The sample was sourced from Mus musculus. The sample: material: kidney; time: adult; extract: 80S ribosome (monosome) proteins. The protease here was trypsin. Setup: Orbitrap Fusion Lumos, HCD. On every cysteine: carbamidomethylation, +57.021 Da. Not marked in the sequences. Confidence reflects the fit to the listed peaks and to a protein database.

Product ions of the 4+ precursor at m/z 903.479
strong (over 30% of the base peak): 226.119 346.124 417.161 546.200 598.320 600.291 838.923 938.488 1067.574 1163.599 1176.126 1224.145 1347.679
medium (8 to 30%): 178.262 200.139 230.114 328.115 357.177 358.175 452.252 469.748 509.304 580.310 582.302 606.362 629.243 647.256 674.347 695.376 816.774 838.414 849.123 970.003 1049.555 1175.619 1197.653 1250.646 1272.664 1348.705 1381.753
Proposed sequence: QVEIPKDVSAPPPVSKPPAPTQPSPQPQIPCPAR
Estimated confidence: 90%
Runners-up: none found
Modifications: only the fixed ones; Explained intensity: 63%; Bonds covered: 10 of 33; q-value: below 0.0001; From protein: Pyruvate dehydrogenase protein X component, mitochondrial (Pdhx, Q8BKZ9); Species: Mus musculus; Observed mass: 3609.887 Da; Stretches of unproven order: Q1-E3, I4-A10, P13-K16, P17-Q22, P23-S24, P27-I29, P30-R34
Peak labels: 200.139 [a2], 226.119 [internal QP], 230.114 [internal TQ], 357.177 [b3], 452.252 [b4-H2O], 469.748 [y8^2], 582.302 [y10^2], 598.320 [internal PKDVSA], 600.291 [y5], 606.362 [internal PPPVSK], 674.347 [y12^2], 816.774 [b24^3], 849.123 [b25^3], 938.488 [y8], 970.003 [y18^2], 1049.555 [b10-H2O], 1067.574 [b10], 1163.599 [y10], 1175.619 [y22^2], 1176.126 [y22^2 iso1], 1224.145 [y23^2], 1272.664 [y24^2], 1347.679 [y12]